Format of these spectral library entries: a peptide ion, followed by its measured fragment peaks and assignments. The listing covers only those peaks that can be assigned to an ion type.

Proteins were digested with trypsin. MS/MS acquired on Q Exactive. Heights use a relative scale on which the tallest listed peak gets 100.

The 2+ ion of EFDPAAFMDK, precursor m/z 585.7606
102.06 10 a1+
104.05 4 immonium M
120.08 100 immonium F
129.10 28 y1-H2O+
130.09 18 y1-NH3+
141.10 19 int(PA-CO)
147.11 29 y1+
169.10 28 int(PA)
185.09 6 int(DP-CO)
191.12 4 int(AF-CO)
213.09 6 int(DP)
219.11 5 int(AF)
240.13 28 int(PAA)
244.13 4 y2-H2O+
249.12 54 a2+
259.11 26 b2-H2O+
262.14 33 y2+
284.12 8 int(DPA)
355.16 6 int(DPAA)
387.20 15 int(PAAF)
393.18 31 y3+
471.19 9 b4-H2O+
540.25 25 y4+
611.28 35 y5+
633.27 8 int(PAAFMD)
682.32 20 y6+
779.37 68 y7+
Est. probability: 99%

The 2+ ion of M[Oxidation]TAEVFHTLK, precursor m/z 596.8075
102.06 10 immonium E
110.07 100 immonium H
120.08 8 immonium F
129.10 36 y1-H2O+
130.09 28 y1-NH3+
147.11 32 y1+
185.09 8 b2-CH4SO+
221.10 12 a2+
249.09 30 b2+
260.20 8 y2+
361.25 16 y3+
386.18 10 int(FHT)
498.30 19 y4+
645.38 14 y5+
744.45 14 y6+
873.47 12 y7+
Est. probability: 99%

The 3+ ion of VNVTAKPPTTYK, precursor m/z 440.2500
129.10 100 y1-H2O+
130.09 25 y1-NH3+
136.08 33 immonium Y
147.11 34 y1+
186.12 22 a2+
197.09 10 b2-NH3+
214.12 23 b2+
296.16 2 b3-NH3+
310.17 6 y2+
397.21 3 b4-NH3+
411.22 10 y3+
417.74 2 y7++
609.32 16 y5+
688.37 5 y6-H2O+
706.37 83 y6+
Est. probability: 99%

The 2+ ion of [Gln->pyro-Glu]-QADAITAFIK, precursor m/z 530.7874
120.08 84 immonium F
129.10 35 y1-H2O+
130.09 32 y1-NH3+
145.10 6 int(TA-CO)
147.11 53 y1+
155.08 25 a2+
159.08 11 int(AD-CO)
173.09 31 int(TA)
183.08 35 b2+
187.07 8 int(AD)
197.13 8 int(IT-H2O)
215.14 6 int(IT)
219.11 5 int(AF)
260.20 36 y2+
298.10 100 b3+
320.16 66 int(TAF)
341.14 27 a4+
369.14 45 b4+
407.26 33 y3+
433.24 12 int(ITAF)
478.30 17 y4+
579.35 83 y5+
692.43 25 y6+
Est. probability: 99%

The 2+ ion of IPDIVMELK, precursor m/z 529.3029
84.04 3 immonium E-H2O
84.08 8 immonium K-NH3
86.10 88 immonium L/I
88.04 2 immonium D
129.10 14 y1-H2O+
130.09 8 y1-NH3+
147.11 18 y1+
183.15 7 a2+
185.09 13 int(PD-CO)
201.12 5 int(DI-CO)
203.12 1 int(VM-CO)
211.14 5 b2+
213.09 50 int(PD)
229.12 5 int(DI)
231.12 4 int(VM)
242.19 5 y2-H2O+
260.20 30 y2+
261.09 7 int(ME)
298.18 3 a3+
326.17 34 b3+
328.19 9 int(DIV)
360.16 11 int(VME)
371.23 8 y3-H2O+
374.17 5 int(MEL)
389.24 8 y3+
425.24 15 int(PDIV)
459.23 3 int(DIVM)
520.28 37 y4+
538.32 2 b5+
556.28 10 int(PDIVM)
619.35 46 y5+
685.32 14 int(PDIVME)
732.43 51 y6+
798.41 2 b7+
847.46 77 y7+
944.51 100 y8+
Est. probability: 99%